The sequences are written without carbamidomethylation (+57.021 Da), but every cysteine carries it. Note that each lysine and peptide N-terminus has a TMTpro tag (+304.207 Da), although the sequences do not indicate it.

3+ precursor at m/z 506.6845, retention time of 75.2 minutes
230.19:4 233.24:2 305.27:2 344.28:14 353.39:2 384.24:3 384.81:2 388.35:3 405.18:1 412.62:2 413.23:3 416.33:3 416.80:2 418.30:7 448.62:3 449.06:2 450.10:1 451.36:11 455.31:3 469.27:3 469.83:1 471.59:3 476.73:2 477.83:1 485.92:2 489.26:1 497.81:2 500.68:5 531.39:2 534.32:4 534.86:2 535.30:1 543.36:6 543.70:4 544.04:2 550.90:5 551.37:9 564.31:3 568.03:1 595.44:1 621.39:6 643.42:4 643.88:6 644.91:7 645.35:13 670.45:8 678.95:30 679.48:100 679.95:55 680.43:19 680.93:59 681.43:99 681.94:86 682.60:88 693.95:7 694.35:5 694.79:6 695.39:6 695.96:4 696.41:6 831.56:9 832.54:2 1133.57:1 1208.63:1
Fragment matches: 451.36 = y1; 564.31 = y2; 621.39 = y3; 831.56 = y5; 416.33 = y5++; 551.37 = y7++; 418.30 = b1; 531.39 = b2; 344.28 = b3++; 534.32 = b7++; 670.45 = b3-NH3; 832.54 = y5 13C
Interpretation: IIRPLGLK (good, 90%)
Formula: C59[13C]14H130N14[15N]4O15
Precursor error: +0.2 ppm
Matched intensity: 10%
Organism: Streptomyces formicae
Order not fixed by the main ion series: P4-L5

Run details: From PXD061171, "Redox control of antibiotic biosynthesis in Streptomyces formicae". Origin (species): Streptomyces formicae. The sample: material: whole-cell biomass; medium: SFM agar; time: 5 days growth. Peptides were generated by digestion with trypsin. Fragmentation by CID; spectra measured on Orbitrap Eclipse. Fragment tolerance: 0.5 m/z.